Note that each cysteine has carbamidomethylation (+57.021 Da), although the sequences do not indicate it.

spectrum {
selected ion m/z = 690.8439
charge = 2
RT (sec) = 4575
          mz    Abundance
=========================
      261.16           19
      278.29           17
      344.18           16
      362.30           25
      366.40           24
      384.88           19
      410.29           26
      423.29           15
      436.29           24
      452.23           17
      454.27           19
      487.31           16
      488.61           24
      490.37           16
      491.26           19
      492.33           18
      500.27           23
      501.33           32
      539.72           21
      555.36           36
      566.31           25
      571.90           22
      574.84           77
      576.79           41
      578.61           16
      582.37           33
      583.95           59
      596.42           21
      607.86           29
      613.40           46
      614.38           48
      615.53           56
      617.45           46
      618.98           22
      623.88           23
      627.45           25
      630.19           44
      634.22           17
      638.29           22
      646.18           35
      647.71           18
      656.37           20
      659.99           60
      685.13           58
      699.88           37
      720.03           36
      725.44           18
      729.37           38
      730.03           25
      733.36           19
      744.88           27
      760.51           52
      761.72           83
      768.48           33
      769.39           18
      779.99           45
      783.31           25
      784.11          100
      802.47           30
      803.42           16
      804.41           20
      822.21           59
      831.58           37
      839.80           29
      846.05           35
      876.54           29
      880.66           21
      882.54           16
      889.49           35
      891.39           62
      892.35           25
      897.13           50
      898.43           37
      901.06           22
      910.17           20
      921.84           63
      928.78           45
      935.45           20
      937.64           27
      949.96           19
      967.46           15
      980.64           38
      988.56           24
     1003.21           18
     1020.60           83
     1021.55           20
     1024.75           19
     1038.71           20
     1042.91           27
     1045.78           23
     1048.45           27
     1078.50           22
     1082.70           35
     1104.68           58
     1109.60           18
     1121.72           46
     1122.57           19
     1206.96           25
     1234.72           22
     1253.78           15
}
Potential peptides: unknown
Measured neutral mass: 1379.673 Da

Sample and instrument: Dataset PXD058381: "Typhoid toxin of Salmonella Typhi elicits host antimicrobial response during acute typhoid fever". The analysed material came from Homo sapiens. Recorded for this sample: material: blood plasma, immunodepleted of 14 abundant proteins. The sample was digested using trypsin. The instrument was LTQ Orbitrap Elite, and the fragmentation method was CID. Expect fragment mass errors of up to 0.5 m/z.